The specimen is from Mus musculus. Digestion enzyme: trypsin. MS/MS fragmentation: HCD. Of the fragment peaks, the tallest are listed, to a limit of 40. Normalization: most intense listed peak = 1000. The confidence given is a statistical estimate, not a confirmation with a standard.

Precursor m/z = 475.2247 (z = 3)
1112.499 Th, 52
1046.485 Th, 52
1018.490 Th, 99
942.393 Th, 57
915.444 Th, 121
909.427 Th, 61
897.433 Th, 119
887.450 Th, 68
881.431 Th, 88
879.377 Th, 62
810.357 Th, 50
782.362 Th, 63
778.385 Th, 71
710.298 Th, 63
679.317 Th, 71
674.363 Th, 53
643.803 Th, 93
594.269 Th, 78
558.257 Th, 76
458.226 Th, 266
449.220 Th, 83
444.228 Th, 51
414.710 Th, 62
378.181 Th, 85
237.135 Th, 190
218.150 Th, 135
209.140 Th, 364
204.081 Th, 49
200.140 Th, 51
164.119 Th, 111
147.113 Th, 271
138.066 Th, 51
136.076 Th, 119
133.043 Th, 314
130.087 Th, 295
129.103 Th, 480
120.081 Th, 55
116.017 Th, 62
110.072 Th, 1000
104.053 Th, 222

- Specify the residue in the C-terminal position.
  K, lysine.

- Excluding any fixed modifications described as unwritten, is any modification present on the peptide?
  Yes, this peptide carries carbamidomethylation on C11.

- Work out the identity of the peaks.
  147.113: y1, 218.150: y2, 378.181: y3, 710.298: y7, 594.269: y11 2+, 643.803: y12 2+, 237.135: b2, 414.710: b8 2+, 915.444: b9, 458.226: b9 2+, 1046.485: b10, 129.103: y1-H2O, 130.087: y1-NH3, 200.140: y2-H2O, 897.433: b9-H2O, 449.220: b9-H2O 2+, 209.140: a2, 887.450: a9, 1018.490: a10, 104.053: M immonium, 110.072: H immonium, 133.043: C(cam) immonium, 136.076: Y immonium

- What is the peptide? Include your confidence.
  #1 HVSRAYGGSMC[Carbamidomethyl]AK - very high, 99%

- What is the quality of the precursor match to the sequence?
  From the calculated m/z, 475.2238, an error of +1.8 ppm follows.